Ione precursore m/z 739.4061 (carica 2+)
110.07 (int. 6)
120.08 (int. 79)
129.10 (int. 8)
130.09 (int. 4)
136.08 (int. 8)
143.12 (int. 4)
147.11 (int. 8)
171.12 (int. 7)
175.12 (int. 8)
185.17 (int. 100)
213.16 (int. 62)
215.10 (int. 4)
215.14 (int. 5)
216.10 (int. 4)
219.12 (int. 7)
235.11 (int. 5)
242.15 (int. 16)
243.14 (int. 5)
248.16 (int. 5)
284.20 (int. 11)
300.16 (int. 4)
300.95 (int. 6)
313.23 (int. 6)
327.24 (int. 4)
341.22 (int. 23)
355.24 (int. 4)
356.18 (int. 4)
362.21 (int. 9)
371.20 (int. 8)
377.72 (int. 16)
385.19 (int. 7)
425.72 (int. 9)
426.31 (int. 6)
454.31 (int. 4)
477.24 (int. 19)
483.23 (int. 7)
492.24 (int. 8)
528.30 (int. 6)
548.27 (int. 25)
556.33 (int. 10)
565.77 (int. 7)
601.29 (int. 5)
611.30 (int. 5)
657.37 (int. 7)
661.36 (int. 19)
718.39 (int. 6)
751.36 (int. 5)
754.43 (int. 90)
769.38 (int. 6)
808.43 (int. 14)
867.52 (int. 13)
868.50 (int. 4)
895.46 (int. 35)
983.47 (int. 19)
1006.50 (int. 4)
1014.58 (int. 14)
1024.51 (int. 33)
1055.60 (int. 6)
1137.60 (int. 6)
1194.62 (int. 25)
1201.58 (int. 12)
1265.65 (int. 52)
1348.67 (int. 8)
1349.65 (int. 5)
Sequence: VIAGLESFLADNTK, 0.99
Calculated monoisotopic mass: 1476.7824 Da; Error: +10.3 ppm; Share of listed intensity explained: 66%; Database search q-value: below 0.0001; Order not fixed by the main ion series: V1-I2
Annotation: 185.17 [a_2] | 120.08 [Imm-F] | 213.16 [b_2] | 1265.65 [y_12] | 895.46 [y_8] | 1024.51 [y_9] | 548.27 [y_5] | 1194.62 [y_11] | 341.22 [b_4] | 477.24 [y_4] | 661.36 [y_6] | 242.15 [int(IAG)] | 808.43 [y_7] | 284.20 [b_3] | 362.21 [y_3] | 371.20 [int(AGLE)] | 147.11 [y_1] | 129.10 [y_1-18] | 171.12 [int(GL)] | 1137.60 [y_10] | 426.31 [a_5] | 313.23 [a_4] | 248.16 [y_2] | 243.14 [int(LE)] | 235.11 [int(SF)] | 215.14 [int(LE-28)] | 1006.50 [y_9-18] | 454.31 [b_5] | 216.10 [int(NT)] | 143.12 [int(GL-28)] | 300.16 [int(GLE)] | 130.09 [y_1-17] | 355.24 [int(IAGL)]
Apparently also in the isolation window: HFAPSAGTVDFAFLPTGGPGIR, charge 3, m/z 739.06; its peaks: 175.12 [y_1] | 356.18 [b_3] | 556.33 [y_6] | 611.30 [b_6] | 657.37 [y_7] | 754.43 [y_8] | 769.38 [b_8] | 867.52 [y_9] | 983.47 [b_10] | 1014.58 [y_10] | 1201.58 [b_12]

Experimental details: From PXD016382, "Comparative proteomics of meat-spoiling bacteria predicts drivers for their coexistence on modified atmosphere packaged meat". The sample: material: bacterial cells; medium: meat simulation medium; time: exponential growth phase. Digested with trypsin. MS/MS on Q Exactive HF-X, fragmentation by HCD.